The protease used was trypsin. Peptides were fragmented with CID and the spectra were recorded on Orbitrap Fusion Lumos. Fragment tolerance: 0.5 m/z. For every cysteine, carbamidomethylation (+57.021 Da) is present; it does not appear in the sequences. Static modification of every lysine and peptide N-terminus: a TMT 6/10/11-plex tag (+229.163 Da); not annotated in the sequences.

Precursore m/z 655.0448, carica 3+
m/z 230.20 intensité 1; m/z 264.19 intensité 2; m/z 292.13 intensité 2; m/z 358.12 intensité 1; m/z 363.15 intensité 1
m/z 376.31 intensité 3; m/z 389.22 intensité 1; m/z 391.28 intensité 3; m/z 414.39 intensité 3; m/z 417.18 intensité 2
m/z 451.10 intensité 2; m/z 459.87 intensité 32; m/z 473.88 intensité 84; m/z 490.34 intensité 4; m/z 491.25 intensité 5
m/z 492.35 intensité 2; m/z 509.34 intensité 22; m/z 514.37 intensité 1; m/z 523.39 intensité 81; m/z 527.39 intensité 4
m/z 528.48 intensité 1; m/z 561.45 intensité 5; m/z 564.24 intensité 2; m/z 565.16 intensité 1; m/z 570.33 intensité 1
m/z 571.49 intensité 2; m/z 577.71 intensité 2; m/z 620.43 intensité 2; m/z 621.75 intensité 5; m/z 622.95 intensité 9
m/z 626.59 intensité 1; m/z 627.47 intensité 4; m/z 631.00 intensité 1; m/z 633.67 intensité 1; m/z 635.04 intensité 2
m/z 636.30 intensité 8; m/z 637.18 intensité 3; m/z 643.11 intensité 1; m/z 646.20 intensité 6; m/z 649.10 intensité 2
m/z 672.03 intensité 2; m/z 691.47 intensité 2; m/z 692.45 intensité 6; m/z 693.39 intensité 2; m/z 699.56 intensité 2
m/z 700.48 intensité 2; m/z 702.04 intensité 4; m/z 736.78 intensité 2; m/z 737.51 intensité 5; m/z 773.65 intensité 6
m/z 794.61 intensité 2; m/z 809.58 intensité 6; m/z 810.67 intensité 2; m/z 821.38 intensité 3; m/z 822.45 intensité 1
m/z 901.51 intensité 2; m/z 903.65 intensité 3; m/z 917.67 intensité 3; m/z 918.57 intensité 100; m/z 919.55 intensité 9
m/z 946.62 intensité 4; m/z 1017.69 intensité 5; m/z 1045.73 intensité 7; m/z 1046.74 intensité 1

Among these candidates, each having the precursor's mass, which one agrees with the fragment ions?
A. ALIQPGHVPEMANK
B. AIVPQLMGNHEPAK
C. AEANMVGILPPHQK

A fits best.

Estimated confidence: near certain, 99%
Explained peaks: y1 (376.31) | b2 (414.39) | y6 2+ (459.87) | b7 2+ (473.88) | y2 (490.34) | y7 2+ (509.34) | b8 2+ (523.39) | b3 (527.39) | b3 isotope (528.48) | y3 (561.45) | b10 2+ (636.30) | y4 (692.45) | y4 isotope (693.39) | b11 2+ (702.04) | b12 2+ (737.51) | b13 2+ (794.61) | b6 (809.58) | b6 isotope (810.67) | y5 (821.38) | y5 isotope (822.45) | y6 (918.57) | y6 isotope (919.55) | b7 (946.62) | y7 (1017.69) | b8 (1045.73) | b8 isotope (1046.74)